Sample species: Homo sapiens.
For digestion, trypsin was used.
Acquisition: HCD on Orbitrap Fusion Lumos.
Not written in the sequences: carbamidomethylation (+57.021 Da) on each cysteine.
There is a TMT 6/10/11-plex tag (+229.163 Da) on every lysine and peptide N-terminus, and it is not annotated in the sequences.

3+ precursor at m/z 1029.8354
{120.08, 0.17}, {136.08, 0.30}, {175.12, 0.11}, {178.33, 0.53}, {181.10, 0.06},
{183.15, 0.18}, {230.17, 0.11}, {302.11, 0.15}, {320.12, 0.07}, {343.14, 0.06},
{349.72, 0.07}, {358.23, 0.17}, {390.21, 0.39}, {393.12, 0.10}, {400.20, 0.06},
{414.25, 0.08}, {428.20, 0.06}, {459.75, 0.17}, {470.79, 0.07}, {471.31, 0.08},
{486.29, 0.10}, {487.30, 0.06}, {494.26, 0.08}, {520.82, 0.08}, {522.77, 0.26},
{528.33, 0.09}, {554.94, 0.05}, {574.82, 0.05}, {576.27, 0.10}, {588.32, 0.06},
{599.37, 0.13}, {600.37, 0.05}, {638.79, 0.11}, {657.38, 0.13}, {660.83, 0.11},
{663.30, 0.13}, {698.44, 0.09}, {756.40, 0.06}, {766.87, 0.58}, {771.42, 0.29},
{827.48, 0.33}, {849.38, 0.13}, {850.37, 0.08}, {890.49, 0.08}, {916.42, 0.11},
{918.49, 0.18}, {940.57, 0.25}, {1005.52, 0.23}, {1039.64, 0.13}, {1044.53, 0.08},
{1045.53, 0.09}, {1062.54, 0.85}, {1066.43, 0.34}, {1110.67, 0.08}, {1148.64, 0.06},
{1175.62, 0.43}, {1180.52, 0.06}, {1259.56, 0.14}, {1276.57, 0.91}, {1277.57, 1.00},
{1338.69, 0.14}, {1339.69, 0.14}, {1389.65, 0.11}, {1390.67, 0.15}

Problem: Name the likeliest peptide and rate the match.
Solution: QLGENFSGIYCSLLPLGCWSADSQR [0.99]

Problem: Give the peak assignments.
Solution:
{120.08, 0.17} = imm(F), {136.08, 0.30} = imm(Y), {175.12, 0.11} = y_1, {178.33, 0.53} = none, {181.10, 0.06} = none,
{183.15, 0.18} = none, {230.17, 0.11} = intact tag, {302.11, 0.15} = none, {320.12, 0.07} = none, {343.14, 0.06} = none,
{349.72, 0.07} = none, {358.23, 0.17} = b_1, {390.21, 0.39} = y_3, {393.12, 0.10} = none, {400.20, 0.06} = none,
{414.25, 0.08} = none, {428.20, 0.06} = none, {459.75, 0.17} = none, {470.79, 0.07} = none, {471.31, 0.08} = b_2,
{486.29, 0.10} = none, {487.30, 0.06} = none, {494.26, 0.08} = none, {520.82, 0.08} = none, {522.77, 0.26} = none,
{528.33, 0.09} = b_3, {554.94, 0.05} = none, {574.82, 0.05} = none, {576.27, 0.10} = y_5, {588.32, 0.06} = none,
{599.37, 0.13} = none, {600.37, 0.05} = none, {638.79, 0.11} = y_11 2+, {657.38, 0.13} = b_4, {660.83, 0.11} = none,
{663.30, 0.13} = y_6, {698.44, 0.09} = none, {756.40, 0.06} = none, {766.87, 0.58} = none, {771.42, 0.29} = b_5,
{827.48, 0.33} = none, {849.38, 0.13} = y_7, {850.37, 0.08} = none, {890.49, 0.08} = a_6, {916.42, 0.11} = none,
{918.49, 0.18} = b_6, {940.57, 0.25} = none, {1005.52, 0.23} = b_7, {1039.64, 0.13} = none, {1044.53, 0.08} = b_8-H2O,
{1045.53, 0.09} = b_8-H2O isotope, {1062.54, 0.85} = b_8, {1066.43, 0.34} = y_9, {1110.67, 0.08} = none, {1148.64, 0.06} = none,
{1175.62, 0.43} = b_9, {1180.52, 0.06} = none, {1259.56, 0.14} = none, {1276.57, 0.91} = y_11, {1277.57, 1.00} = y_11 isotope,
{1338.69, 0.14} = b_10, {1339.69, 0.14} = b_10 isotope, {1389.65, 0.11} = y_12, {1390.67, 0.15} = y_12 isotope
Likely co-fragmented peptide: QQLVELVAEQADLEQTFNPSDPDCVDRLLQCTR, charge 4, m/z 1030.01; its peaks: b_2 486.29, b_3 599.37, b_4 698.44, b_5 827.48, b_6 940.57, b_7 1039.64, b_8 1110.67